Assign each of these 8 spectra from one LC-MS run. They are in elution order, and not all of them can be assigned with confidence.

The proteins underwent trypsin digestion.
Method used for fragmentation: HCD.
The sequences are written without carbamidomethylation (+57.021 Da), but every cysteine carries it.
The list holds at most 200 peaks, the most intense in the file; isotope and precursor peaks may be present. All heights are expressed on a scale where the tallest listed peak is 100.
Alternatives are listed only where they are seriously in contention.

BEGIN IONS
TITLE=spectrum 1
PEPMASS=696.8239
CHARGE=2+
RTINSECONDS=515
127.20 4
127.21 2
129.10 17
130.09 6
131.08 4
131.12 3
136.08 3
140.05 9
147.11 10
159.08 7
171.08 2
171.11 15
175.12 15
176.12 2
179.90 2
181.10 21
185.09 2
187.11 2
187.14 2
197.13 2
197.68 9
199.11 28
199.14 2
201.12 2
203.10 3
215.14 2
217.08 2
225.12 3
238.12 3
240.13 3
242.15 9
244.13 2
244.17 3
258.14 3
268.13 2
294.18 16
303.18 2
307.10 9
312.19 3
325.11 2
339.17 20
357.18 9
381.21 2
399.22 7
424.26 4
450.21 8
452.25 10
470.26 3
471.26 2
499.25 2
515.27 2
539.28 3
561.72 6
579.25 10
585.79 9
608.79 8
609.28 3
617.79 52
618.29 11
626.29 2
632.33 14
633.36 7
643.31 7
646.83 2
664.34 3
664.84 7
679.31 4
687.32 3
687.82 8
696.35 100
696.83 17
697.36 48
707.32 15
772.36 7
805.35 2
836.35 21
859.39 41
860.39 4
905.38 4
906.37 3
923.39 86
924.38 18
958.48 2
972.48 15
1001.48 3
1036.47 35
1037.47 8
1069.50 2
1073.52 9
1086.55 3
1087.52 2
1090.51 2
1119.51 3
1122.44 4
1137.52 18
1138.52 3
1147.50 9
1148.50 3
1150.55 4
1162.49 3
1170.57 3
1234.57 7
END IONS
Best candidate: ASPTISEQEM[+15.9949]QR
Confidence: secure, 99%
Theoretical neutral mass: 1391.6351 Da
Precursor error: -1.3 ppm
Backbone bonds with an ion: 10 of 11
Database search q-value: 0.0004
Labelled peaks:
- y1, 175.12
- y2, 303.18
- y3, 450.21
- y4, 579.25
- y5, 707.32
- y6, 836.35
- y7, 923.39
- y8, 1036.47
- y9, 1137.52
- y10, 1234.57
- y10++, 617.79
- b2, 159.08
- b4, 357.18
- b5, 470.26
- y5-CH4SO, 643.31
- y6-CH4SO, 772.36
- y7-CH4SO, 859.39
- y7-H2O, 905.38
- y8-CH4SO, 972.48
- y9-CH4SO, 1073.52
- y9-H2O, 1119.51
- y10-CH4SO++, 585.79
- y10-H2O++, 608.79
- y10-NH3++, 609.28
- b3-H2O, 238.12
- b4-H2O, 339.17
- b5-H2O, 452.25
- b6-H2O, 539.28
- a2, 131.08
- precursor-H2O++, 687.82
- precursor++, 696.83
- internal-PT-CO, 171.11
- internal-PT-H2O, 181.10
- internal-SP, 185.09
- internal-TI-CO, 187.14
- internal-TI-H2O, 197.13
- internal-PT, 199.11
- internal-IS, 201.12
- internal-TI, 215.14
- internal-SE, 217.08
- internal-PTI-H2O, 294.18
- internal-PTI, 312.19
- internal-SPTI, 399.22
- y1 isotope, 176.12
- y10++ isotope, 618.29
- y7-CH4SO isotope, 860.39
- y7-H2O isotope, 906.37
- y7 isotope, 924.38
- y8 isotope, 1037.47
- y9 isotope, 1138.52

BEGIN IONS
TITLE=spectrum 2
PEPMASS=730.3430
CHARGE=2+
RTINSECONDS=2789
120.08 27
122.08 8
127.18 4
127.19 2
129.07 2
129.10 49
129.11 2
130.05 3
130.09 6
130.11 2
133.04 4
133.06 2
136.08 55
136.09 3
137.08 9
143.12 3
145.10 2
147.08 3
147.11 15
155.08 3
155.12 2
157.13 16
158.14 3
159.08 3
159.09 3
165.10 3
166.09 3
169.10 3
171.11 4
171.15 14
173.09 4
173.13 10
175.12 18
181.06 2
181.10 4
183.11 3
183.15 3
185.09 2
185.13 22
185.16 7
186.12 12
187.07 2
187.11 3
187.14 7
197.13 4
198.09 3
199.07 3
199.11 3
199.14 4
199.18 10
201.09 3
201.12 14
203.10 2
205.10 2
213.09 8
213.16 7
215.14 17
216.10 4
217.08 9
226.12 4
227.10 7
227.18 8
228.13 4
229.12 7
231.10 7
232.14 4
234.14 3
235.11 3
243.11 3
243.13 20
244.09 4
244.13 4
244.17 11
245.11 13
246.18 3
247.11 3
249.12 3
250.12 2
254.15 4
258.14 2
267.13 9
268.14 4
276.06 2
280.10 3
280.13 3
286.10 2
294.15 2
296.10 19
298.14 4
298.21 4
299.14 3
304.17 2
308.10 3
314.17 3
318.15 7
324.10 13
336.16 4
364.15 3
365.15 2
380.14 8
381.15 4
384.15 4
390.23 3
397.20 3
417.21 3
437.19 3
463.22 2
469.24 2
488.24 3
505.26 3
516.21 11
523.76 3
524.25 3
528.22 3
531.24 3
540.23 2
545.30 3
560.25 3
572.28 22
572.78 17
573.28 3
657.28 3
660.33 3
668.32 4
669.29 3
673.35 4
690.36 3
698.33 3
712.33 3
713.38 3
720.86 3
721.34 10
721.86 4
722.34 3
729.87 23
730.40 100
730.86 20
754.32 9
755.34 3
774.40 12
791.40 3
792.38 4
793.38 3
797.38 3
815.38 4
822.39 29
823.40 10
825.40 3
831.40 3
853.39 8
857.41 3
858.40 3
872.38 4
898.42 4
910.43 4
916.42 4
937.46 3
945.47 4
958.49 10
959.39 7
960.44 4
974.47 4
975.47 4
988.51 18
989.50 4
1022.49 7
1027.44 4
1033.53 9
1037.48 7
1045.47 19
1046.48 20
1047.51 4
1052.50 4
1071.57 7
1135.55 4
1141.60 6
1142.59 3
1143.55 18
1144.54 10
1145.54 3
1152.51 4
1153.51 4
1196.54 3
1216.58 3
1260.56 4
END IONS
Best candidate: CYLTM[+15.9949]TQALEGR with an M+1 precursor
Confidence: uncertain, 55%
Alternatives: another sequence or form (uncertain, 45%)
Labelled peaks:
- y1, 175.12
- y2, 232.14
- y5, 545.30
- y6, 673.35
- y7, 774.40
- y9, 1022.49
- y10, 1135.55
- b2, 324.10
- b3, 437.19
- y9-CH4SO, 958.49
- y10-CH4SO, 1071.57
- a1, 133.04
- a2, 296.10
- imm R, 129.11
- imm Y, 136.08
- imm Y isotope, 137.08

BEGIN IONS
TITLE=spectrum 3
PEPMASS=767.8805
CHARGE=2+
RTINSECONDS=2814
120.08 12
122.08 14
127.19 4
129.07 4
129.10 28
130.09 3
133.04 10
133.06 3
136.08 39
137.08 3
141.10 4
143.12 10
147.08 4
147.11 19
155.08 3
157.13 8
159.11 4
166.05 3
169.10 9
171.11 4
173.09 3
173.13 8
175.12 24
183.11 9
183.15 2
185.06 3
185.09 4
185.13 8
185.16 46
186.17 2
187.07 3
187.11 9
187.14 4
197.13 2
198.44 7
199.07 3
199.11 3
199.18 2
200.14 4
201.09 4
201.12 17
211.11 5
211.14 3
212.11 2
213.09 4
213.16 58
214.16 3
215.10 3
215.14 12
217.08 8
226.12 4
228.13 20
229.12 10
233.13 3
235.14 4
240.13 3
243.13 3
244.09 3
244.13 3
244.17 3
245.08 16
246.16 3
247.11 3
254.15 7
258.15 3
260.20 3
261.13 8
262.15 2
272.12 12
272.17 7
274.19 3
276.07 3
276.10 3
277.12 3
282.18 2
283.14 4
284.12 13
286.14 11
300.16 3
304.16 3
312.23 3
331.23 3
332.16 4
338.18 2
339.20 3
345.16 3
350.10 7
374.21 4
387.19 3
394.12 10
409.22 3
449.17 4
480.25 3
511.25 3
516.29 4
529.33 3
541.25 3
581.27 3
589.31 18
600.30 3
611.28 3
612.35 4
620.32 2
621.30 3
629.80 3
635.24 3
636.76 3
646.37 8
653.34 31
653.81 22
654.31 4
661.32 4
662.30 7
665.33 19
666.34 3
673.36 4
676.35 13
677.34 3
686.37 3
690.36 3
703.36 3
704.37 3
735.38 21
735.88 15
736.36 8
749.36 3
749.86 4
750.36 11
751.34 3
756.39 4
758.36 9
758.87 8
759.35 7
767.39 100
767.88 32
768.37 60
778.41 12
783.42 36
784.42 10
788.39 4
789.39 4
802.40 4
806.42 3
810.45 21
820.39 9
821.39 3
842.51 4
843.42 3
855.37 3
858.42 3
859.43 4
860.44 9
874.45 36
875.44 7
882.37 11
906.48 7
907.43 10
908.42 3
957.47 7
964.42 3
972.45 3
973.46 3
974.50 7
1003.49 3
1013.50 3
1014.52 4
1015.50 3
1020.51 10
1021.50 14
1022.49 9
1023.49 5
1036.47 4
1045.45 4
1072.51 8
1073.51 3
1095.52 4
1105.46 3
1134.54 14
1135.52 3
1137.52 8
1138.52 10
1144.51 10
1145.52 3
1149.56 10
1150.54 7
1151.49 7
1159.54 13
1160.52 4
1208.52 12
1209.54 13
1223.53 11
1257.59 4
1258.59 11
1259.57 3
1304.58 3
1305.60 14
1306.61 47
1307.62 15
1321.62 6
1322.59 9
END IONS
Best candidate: IVLGDESGSPGM[+15.9949]LSR with an M+1 precursor
Confidence: favoured, 75%
Alternatives: IVLGDESGSP[+15.9949]GMLSR with an M+1 precursor (outside chance, 20%)
Labelled peaks, assuming the first:
- y1, 175.12
- y2, 262.15
- y6, 676.35
- y8, 820.39
- y9, 907.43
- y10, 1036.47
- y11, 1151.49
- y12, 1208.52
- y13, 1321.62
- y13++, 661.32
- b2, 213.16
- b9, 858.42
- b12, 1159.54
- y8-H2O, 802.40
- y13-NH3, 1304.58
- a2, 185.16
- precursor-CH4SO++, 735.38
- a2 isotope, 186.17
- b2 isotope, 214.16
- precursor-CH4SO++ isotope, 735.88
- y8 isotope, 821.39
- b9 isotope, 859.43

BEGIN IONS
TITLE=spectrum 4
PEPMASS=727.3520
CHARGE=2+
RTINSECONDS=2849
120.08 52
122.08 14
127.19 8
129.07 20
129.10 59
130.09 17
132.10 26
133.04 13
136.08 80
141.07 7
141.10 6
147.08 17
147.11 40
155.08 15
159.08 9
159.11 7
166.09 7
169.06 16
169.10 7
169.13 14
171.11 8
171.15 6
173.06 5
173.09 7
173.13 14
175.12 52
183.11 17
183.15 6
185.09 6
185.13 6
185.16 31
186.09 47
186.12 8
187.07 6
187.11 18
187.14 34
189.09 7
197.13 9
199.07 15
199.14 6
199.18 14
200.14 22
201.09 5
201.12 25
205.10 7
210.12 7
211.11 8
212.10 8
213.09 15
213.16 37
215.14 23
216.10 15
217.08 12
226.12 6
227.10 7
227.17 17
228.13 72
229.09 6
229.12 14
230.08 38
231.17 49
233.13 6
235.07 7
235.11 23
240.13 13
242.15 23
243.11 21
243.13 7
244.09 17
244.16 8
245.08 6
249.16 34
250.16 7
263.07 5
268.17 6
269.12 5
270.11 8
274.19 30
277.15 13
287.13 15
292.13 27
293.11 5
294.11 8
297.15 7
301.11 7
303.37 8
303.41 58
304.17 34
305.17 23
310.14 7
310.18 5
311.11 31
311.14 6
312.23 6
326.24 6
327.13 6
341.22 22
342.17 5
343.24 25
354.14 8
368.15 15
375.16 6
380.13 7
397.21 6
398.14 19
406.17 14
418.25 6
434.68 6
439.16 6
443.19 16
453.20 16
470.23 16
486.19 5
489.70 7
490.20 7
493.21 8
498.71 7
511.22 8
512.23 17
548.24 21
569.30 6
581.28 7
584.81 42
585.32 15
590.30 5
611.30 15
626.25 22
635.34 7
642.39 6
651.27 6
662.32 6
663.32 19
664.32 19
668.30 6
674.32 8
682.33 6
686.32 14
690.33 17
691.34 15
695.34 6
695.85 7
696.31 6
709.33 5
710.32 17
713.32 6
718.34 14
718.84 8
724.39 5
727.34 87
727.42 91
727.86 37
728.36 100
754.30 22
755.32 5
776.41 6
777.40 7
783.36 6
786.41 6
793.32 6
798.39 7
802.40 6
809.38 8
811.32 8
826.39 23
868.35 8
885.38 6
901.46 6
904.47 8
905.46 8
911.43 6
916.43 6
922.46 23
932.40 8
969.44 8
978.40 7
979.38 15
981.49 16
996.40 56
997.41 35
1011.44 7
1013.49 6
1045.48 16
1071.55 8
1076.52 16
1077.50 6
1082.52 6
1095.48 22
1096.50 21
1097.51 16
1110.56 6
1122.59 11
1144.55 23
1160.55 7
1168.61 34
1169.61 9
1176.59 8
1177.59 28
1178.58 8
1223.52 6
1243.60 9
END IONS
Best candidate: YM[+15.9949]SLDQGGQVQVL
Confidence: secure, 99%
Theoretical neutral mass: 1452.6919 Da
Precursor error: -1.7 ppm
Backbone bonds with an ion: 11 of 12
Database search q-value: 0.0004
Labelled peaks:
- y1, 132.10
- y2, 231.17
- b2, 311.11
- b3, 398.14
- b4, 511.22
- b5, 626.25
- b6, 754.30
- b7, 811.32
- b8, 868.35
- b9, 996.40
- b10, 1095.48
- b11, 1223.52
- y2-H2O, 213.16
- y3-H2O, 341.22
- b3-H2O, 380.13
- b4-H2O, 493.21
- b7-H2O, 793.32
- b9-CH4SO, 932.40
- b9-H2O, 978.40
- b9-NH3, 979.38
- precursor-H2O++, 718.34
- imm Y, 136.08
- precursor-H2O++ isotope, 718.84

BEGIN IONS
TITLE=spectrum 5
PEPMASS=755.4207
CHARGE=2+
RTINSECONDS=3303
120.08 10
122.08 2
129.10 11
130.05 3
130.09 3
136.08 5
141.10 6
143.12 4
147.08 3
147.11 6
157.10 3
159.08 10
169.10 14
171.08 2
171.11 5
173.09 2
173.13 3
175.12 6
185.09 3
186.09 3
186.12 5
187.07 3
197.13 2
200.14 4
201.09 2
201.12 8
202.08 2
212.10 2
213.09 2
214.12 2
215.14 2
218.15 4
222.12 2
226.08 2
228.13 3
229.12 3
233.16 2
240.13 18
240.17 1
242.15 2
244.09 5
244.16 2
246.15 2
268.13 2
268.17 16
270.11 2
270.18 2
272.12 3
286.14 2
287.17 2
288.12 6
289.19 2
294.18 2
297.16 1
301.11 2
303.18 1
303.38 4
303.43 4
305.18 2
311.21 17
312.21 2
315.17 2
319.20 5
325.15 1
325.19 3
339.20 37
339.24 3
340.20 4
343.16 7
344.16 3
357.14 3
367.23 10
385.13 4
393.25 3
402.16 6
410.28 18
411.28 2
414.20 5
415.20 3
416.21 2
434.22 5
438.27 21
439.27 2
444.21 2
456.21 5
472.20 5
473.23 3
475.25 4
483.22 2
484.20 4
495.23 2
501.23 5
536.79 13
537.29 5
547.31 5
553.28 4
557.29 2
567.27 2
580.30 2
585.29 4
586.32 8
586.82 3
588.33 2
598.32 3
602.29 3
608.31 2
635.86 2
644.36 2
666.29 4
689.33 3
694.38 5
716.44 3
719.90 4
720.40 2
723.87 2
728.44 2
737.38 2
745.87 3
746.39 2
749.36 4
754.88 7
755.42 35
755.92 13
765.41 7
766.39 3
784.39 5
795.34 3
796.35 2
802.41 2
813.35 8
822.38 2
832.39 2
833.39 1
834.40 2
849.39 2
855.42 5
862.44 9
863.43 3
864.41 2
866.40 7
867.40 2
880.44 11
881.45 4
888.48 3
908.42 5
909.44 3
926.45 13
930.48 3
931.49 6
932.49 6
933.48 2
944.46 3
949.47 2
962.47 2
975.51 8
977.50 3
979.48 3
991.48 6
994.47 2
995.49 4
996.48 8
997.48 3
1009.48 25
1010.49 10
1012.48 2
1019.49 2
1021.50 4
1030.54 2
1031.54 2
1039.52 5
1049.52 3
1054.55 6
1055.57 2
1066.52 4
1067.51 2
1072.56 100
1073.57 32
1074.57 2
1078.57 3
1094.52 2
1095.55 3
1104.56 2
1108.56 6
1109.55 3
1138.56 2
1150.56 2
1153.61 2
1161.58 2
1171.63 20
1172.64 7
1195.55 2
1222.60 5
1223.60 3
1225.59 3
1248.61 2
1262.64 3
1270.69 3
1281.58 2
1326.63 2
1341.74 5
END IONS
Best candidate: APAVVPSGDKIGEAAK
Confidence: secure, 99%
Theoretical neutral mass: 1508.8199 Da
Precursor error: +4.6 ppm
Backbone bonds with an ion: 13 of 15
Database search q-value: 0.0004
Labelled peaks:
- y1, 147.11
- y2, 218.15
- y3, 289.19
- y5, 475.25
- y6, 588.33
- y7, 716.44
- y9, 888.48
- y10, 975.51
- y11, 1072.56
- y11++, 536.79
- y12, 1171.63
- y12++, 586.32
- y13++, 635.86
- y14, 1341.74
- y15++, 719.90
- b2, 169.10
- b3, 240.13
- b4, 339.20
- b5, 438.27
- y1-H2O, 129.10
- y1-NH3, 130.09
- y2-H2O, 200.14
- y2-NH3, 201.12
- y11-H2O, 1054.55
- y12-H2O, 1153.61
- b3-H2O, 222.12
- a2, 141.10
- a4, 311.21
- a5, 410.28
- precursor++, 755.42
- internal-PAV, 268.17
- internal-AVV, 270.18
- internal-EAA, 272.12
- internal-PSGD, 357.14
- internal-PAVV, 367.23
- internal-PSGDKI, 598.32
- a4 isotope, 312.21
- b4 isotope, 340.20
- a5 isotope, 411.28
- b5 isotope, 439.27
- y11++ isotope, 537.29
- y12++ isotope, 586.82
- y15++ isotope, 720.40
- precursor++ isotope, 755.92
- y11 isotope, 1073.57
- y11 2nd isotope, 1074.57
- y12 isotope, 1172.64

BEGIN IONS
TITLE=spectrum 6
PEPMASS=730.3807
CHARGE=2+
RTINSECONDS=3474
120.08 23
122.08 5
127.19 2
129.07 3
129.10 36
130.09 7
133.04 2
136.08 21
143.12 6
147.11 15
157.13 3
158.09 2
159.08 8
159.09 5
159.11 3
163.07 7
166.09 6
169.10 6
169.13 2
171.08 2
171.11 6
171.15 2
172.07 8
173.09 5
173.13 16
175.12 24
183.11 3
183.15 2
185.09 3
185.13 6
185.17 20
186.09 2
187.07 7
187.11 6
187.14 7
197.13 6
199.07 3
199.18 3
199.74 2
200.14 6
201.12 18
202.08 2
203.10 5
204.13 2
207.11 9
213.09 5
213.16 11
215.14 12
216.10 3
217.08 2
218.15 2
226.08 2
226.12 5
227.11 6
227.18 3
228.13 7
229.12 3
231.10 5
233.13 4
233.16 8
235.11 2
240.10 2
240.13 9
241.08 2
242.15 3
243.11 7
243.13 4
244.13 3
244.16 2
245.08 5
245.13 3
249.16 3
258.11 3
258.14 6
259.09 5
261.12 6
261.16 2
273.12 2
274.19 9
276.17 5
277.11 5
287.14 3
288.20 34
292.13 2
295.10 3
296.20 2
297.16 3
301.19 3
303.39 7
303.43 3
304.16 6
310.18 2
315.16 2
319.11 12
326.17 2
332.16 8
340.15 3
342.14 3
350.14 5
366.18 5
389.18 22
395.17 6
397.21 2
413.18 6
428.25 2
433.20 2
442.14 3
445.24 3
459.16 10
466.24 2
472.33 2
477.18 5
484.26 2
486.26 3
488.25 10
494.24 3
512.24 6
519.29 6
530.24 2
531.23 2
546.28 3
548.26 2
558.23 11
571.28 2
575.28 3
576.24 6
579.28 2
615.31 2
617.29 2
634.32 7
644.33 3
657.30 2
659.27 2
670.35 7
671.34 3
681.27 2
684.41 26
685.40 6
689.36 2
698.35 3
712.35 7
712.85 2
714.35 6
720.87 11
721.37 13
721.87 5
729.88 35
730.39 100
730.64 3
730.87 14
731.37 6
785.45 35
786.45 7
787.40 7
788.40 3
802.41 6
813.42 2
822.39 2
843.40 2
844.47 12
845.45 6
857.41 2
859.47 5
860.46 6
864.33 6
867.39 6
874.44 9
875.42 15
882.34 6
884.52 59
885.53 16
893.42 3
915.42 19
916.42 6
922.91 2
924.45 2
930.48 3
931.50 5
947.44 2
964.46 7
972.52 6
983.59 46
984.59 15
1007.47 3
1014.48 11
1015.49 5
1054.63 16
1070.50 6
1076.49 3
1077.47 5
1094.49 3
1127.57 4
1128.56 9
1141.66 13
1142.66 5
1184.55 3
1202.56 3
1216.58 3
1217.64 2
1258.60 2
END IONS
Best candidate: GGGM[+15.9949]SAVVTPIADIR
Confidence: secure, 99%
Theoretical neutral mass: 1458.7501 Da
Precursor error: -2.2 ppm
Backbone bonds with an ion: 9 of 14
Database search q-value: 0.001
Taxon: Stylophora pistillata
Labelled peaks:
- y1, 175.12
- y2, 288.20
- y6, 684.41
- y7, 785.45
- y8, 884.52
- y9, 983.59
- y10, 1054.63
- y11, 1141.66
- b3, 172.07
- b4, 319.11
- b6, 477.18
- b7, 576.24
- y1-NH3, 158.09
- b6-CH4SO, 413.18
- b6-H2O, 459.16
- b7-CH4SO, 512.24
- b7-H2O, 558.23
- b8-H2O, 657.30
- a7, 548.26
- precursor-H2O++, 721.37
- internal-SAV-H2O, 240.13
- internal-SAV, 258.14
- internal-PIAD, 397.21
- precursor-H2O++ isotope, 721.87
- y8 isotope, 885.53
- y9 isotope, 984.59
- y11 isotope, 1142.66

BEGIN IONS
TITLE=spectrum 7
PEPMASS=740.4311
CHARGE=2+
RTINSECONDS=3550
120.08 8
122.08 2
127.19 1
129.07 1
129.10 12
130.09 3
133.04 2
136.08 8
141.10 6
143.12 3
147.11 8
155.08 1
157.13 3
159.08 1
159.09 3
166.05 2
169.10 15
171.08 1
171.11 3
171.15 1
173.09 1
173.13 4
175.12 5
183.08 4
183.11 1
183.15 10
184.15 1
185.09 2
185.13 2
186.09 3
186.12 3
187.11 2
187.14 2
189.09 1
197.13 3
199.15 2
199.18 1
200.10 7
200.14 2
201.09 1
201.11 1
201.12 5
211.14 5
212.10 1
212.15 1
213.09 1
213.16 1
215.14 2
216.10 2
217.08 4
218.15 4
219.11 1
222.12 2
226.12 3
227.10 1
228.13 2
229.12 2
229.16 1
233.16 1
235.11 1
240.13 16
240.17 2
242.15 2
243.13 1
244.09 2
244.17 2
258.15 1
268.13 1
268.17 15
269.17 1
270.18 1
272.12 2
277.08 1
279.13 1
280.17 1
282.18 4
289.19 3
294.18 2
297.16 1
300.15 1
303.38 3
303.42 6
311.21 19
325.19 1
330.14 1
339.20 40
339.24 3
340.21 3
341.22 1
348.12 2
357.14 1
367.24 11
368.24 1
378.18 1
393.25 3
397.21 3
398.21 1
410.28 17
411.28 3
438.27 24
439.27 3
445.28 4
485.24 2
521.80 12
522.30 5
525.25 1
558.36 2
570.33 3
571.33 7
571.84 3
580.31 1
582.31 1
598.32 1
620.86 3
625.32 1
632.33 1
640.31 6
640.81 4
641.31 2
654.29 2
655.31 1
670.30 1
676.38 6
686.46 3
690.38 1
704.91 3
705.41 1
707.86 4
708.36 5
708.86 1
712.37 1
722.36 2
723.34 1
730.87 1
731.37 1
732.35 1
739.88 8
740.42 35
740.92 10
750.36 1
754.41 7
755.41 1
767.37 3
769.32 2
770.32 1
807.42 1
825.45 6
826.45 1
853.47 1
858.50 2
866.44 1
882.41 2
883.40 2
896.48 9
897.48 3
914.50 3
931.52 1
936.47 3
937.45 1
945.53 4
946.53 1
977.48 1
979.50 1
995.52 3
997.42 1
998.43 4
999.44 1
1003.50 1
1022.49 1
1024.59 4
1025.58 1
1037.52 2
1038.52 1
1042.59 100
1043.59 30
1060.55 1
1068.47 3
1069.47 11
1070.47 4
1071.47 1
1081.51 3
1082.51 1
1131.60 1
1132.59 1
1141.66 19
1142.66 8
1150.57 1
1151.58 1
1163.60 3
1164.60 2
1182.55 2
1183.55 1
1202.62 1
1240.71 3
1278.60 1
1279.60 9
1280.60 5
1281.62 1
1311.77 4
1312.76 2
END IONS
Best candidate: APAVVPSGDKIGVAAK
Confidence: secure, 99%
Theoretical neutral mass: 1478.8457 Da
Precursor error: +1.3 ppm
Backbone bonds with an ion: 12 of 15
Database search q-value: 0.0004
Labelled peaks:
- y1, 147.11
- y2, 218.15
- y3, 289.19
- y5, 445.28
- y6, 558.36
- y7, 686.46
- y9, 858.50
- y11, 1042.59
- y11++, 521.80
- y12, 1141.66
- y12++, 571.33
- y13++, 620.86
- y14, 1311.77
- y15++, 704.91
- b2, 169.10
- b3, 240.13
- b4, 339.20
- b5, 438.27
- y1-H2O, 129.10
- y1-NH3, 130.09
- y2-H2O, 200.14
- y2-NH3, 201.12
- y11-H2O, 1024.59
- b3-H2O, 222.12
- a2, 141.10
- a4, 311.21
- a5, 410.28
- internal-AV-CO, 143.12
- internal-AV, 171.11
- internal-VV-CO, 171.15
- internal-PS, 185.09
- internal-VP, 197.13
- internal-VV, 199.15
- internal-GVA, 228.13
- internal-VAA, 242.15
- internal-PAV, 268.17
- internal-AVV, 270.18
- internal-IGVA, 341.22
- internal-PSGD, 357.14
- internal-PAVV, 367.24
- internal-PSGDKI, 598.32
- internal-PAV isotope, 269.17
- b4 isotope, 340.21
- internal-PAVV isotope, 368.24
- a5 isotope, 411.28
- b5 isotope, 439.27
- y11++ isotope, 522.30
- y12++ isotope, 571.84
- y15++ isotope, 705.41
- y11-H2O isotope, 1025.58
- y11 isotope, 1043.59
- y12 isotope, 1142.66

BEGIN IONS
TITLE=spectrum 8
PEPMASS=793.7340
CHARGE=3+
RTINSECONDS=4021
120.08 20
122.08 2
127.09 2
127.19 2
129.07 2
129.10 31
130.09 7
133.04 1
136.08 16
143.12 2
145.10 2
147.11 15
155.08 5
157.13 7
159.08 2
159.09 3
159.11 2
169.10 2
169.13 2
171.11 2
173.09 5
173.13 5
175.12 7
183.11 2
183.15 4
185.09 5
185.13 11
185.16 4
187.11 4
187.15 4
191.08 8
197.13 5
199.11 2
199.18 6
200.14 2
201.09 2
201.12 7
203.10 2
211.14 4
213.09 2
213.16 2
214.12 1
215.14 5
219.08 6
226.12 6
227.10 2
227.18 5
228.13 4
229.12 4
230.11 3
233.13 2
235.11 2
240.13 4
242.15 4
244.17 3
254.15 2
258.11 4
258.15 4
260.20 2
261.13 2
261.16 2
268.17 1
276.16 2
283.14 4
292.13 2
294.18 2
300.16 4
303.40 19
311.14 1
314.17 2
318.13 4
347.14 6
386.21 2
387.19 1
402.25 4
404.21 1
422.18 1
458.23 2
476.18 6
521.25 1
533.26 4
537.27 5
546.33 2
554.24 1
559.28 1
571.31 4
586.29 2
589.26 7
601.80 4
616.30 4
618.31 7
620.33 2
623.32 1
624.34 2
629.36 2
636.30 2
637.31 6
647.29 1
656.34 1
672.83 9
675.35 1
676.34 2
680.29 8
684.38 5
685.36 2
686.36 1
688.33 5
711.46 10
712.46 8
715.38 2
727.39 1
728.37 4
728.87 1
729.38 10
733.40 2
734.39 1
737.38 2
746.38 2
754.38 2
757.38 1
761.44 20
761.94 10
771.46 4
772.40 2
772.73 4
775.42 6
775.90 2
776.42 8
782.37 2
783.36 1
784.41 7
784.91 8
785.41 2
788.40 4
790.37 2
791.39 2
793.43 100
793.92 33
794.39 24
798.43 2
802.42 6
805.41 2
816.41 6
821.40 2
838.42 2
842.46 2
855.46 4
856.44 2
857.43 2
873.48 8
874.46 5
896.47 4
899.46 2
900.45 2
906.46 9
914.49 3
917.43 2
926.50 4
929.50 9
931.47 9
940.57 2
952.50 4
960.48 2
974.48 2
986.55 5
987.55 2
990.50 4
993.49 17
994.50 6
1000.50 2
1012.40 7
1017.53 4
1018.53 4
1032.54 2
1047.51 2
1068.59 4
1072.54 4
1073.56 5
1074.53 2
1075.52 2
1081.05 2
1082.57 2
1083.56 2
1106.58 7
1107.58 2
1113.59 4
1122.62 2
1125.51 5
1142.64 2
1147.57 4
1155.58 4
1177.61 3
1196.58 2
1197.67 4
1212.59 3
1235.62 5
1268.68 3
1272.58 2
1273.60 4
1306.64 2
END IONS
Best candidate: M[+15.9949]AQEIVQKEEALALLM[+31.9898]EQEK
Confidence: probable, 90%
Theoretical neutral mass: 2378.1709 Da
Precursor error: +3.9 ppm
Backbone bonds with an ion: 16 of 19
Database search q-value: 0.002
Labelled peaks:
- y1, 147.11
- y2, 276.16
- y3, 404.21
- y4, 533.26
- y8, 993.49
- y9, 1106.58
- y10, 1177.61
- y11, 1306.64
- y16++, 952.50
- y18++, 1081.05
- b2, 219.08
- b3, 347.14
- b4, 476.18
- b5, 589.26
- b6, 688.33
- b7, 816.41
- b9++, 537.27
- b10++, 601.80
- b11, 1273.60
- b11++, 637.31
- b13++, 729.38
- b15++, 842.46
- y1-H2O, 129.10
- y1-NH3, 130.09
- y2-H2O, 258.15
- y3-H2O, 386.21
- y3-NH3, 387.19
- y18-NH3++, 1072.54
- b2-CH4SO, 155.08
- b3-CH4SO, 283.14
- a2, 191.08
- precursor-CH4SO+++, 772.40
- internal-EAL, 314.17
- precursor-CH4SO+++ isotope, 772.73
- y8 isotope, 994.50
- y9 isotope, 1107.58